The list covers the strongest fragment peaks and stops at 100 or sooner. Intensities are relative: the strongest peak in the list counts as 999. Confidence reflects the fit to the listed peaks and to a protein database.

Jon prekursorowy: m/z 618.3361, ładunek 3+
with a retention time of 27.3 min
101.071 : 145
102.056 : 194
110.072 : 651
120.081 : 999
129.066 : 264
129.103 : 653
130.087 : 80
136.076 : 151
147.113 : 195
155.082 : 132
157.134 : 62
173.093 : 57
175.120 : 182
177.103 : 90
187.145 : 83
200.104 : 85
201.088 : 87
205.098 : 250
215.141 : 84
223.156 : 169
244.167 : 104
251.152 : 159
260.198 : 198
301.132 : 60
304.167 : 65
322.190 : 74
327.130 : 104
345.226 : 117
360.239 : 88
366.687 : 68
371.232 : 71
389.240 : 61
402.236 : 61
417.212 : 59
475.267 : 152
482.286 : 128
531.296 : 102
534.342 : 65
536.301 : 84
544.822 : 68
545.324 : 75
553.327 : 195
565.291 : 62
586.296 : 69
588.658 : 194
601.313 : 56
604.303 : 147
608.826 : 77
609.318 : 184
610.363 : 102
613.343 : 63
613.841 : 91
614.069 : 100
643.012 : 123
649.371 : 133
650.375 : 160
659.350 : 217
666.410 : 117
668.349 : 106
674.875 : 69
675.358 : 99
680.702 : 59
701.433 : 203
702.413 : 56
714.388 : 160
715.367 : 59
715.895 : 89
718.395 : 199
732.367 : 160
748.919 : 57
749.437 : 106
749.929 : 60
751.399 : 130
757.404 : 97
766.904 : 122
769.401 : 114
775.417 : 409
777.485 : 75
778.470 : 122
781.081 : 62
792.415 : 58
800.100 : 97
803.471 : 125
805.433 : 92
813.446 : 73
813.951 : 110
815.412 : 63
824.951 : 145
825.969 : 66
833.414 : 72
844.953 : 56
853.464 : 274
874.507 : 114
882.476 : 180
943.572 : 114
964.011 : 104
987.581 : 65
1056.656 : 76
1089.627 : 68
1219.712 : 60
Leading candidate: FGVNSEYLNKGAAIEIK
Probability: 0.99
Mods: none; Elemental formula: C84H133N21O26; Error: +7.2 ppm; Intensity explained: 35%; Cleavages seen: 11 of 16; Neutral mass: 1851.986 Da
Assignments: 102.056: imm. E | 120.081: imm. F | 129.103: y1-H2O | 130.087: y1-NH3 | 136.076: imm. Y | 147.113: y1 | 177.103: a2 | 205.098: b2 | 260.198: y2 | 304.167: b3 | 371.232: y3-H2O | 389.240: y3 | 610.363: y11(2+) | 674.875: y12(2+) | 718.395: y13(2+) | 766.904: y14-NH3(2+) | 775.417: y14(2+) | 824.951: y15(2+) | 844.953: y16-NH3(2+) | 853.464: y16(2+) | 943.572: y9 | 1056.656: y10 | 1219.712: y11
Likely interfering peptide: AGAETLYHEASLHTLAHLAHAVR, 4+, precursor 617.83. Ions: 129.066: b2 | 175.120: y1 | 200.104: b3 | 345.226: y3 | 482.286: y4 | 666.410: y6 | 803.471: y7 | 874.507: y8

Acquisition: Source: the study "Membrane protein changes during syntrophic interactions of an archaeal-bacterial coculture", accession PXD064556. Species listed for the study: Nitratidesulfovibrio vulgaris str. Hildenborough and Methanococcus maripaludis S2. Sample details: material: whole cells; medium: CCMA medium, anaerobic, 37 °C; time: stationary phase. The enzyme used for digestion was trypsin. Instrument and fragmentation method: Orbitrap Exploris 480, HCD.